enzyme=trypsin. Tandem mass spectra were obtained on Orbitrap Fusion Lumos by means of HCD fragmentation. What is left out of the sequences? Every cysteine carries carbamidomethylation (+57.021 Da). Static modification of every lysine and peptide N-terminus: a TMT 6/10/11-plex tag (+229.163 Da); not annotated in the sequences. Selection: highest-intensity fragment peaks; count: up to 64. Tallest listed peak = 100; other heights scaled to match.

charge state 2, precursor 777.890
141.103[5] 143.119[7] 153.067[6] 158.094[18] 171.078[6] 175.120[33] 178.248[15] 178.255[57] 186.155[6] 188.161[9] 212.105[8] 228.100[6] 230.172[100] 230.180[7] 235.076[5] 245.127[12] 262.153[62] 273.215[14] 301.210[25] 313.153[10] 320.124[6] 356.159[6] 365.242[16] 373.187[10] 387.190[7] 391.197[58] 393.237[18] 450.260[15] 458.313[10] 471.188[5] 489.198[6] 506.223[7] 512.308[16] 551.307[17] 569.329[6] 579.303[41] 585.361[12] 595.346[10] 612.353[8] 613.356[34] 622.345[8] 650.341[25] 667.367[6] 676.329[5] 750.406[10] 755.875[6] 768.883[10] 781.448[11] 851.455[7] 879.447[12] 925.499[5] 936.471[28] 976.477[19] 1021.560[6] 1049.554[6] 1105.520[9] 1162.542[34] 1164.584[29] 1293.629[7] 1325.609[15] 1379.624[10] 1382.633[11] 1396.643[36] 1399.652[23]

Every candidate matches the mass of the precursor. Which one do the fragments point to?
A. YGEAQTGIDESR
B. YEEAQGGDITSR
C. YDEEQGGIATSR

Candidate A: YGEAQTGIDESR.

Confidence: firm
Peak annotations: 158.094 is y1-NH3+, 175.120 is y1+, 230.172 is tag ion, 245.127 is y2-NH3+, 262.153 is y2+, 365.242 is a1+, 373.187 is y3-H2O+, 387.190 is int. TGID, 391.197 is y3+, 393.237 is b1+, 450.260 is b2+, 489.198 is y4-NH3+, 506.223 is y4+, 551.307 is a3+, 579.303 is b3+, 622.345 is a4+, 650.341 is b4+, 676.329 is y6+, 768.883 is precursor-H2O++, 851.455 is a6+, 879.447 is b6+, 936.471 is b7+, 976.477 is y9+, 1021.560 is a8+, 1049.554 is b8+, 1105.520 is y10+, 1162.542 is y11+, 1164.584 is b9+, 1293.629 is b10+